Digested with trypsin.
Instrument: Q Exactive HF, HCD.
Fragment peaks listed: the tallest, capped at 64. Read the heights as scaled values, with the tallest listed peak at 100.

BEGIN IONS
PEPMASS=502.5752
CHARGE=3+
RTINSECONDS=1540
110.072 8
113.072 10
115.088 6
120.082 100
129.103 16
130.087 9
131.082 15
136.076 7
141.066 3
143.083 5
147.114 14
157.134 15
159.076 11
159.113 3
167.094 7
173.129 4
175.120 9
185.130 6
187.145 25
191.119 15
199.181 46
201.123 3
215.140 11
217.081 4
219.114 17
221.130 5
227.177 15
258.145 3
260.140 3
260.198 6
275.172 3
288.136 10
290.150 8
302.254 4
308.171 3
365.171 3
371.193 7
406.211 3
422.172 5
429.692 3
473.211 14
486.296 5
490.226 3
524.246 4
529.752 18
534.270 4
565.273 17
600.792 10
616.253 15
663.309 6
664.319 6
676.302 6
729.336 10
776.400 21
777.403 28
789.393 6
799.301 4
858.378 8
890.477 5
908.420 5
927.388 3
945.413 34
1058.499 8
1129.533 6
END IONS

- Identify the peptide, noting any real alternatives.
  {"GTFAALSELH(cam)C(cam)DK": 0.90}

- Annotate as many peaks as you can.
  - 110.07: H immonium
- 115.09: internal-AA-CO
- 120.08: F immonium
- 129.10: y1-H2O
- 130.09: y1-NH3
- 131.08: a2
- 141.07: b2-H2O
- 143.08: internal-AA
- 147.11: y1
- 157.13: internal-AL-CO
- 159.08: b2
- 173.13: internal-LS-CO
- 185.13: internal-AL
- 191.12: internal-FA-CO
- 201.12: internal-LS
- 217.08: internal-SE
- 219.11: internal-FA
- 288.14: b3-H2O
- 290.15: internal-FAA
- 308.17: internal-LH(cam)
- 365.17: y5^2
- 422.17: y3
- 429.69: y6^2
- 473.21: y7^2
- 524.25: internal-SELH(cam)
- 529.75: y8^2
- 565.27: y9^2
- 600.79: y10^2
- 616.25: y4
- 729.34: y5
- 858.38: y6
- 890.48: b9
- 945.41: y7
- 1058.50: y8
- 1129.53: y9

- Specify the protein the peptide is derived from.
  Hemoglobin subunit beta (HBB, P02062), residues 83 to 95 (not unique: other genes encoding it, 1).

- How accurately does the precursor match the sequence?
  The mass error is +3.8 ppm, as the calculated m/z is 502.5733.

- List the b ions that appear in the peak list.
  b2 and b9.